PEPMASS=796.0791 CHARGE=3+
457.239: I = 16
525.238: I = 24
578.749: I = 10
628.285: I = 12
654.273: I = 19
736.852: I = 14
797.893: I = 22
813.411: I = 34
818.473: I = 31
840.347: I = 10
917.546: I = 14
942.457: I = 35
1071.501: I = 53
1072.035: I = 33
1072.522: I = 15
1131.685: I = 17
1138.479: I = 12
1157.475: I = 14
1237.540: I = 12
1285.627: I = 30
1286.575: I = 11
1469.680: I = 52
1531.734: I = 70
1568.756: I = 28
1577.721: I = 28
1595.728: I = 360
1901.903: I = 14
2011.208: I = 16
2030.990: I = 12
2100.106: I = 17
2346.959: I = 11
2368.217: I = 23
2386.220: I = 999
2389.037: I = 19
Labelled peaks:
818.473 y7
917.546 y8 +V
1131.685 y9 +K[hydroxyisobutyryl]
578.749 b10++
628.285 b11++ +V
1469.680 b12 +K[hydroxyisobutyryl]
1568.756 b13 +V
1901.903 b16 +FAD
1072.035 b18++ +KL
1138.479 b10-H2O
1237.540 b11-H2O
942.457 b16-H2O++
2386.220 parent
Candidate: ASEAHC[Carbamidomethyl]HYVTVK[hydroxyisobutyryl]VFADKLPK, tentative
Observed mass: 2385.215 Da

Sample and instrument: The sample analysed here came from Mus musculus. Sample conditions: material: kidney. Digestion of the proteins employed trypsin. Mass spectrometer: timsTOF Pro. Where isotope peaks gave a fragment's charge, it was converted to its singly charged m/z.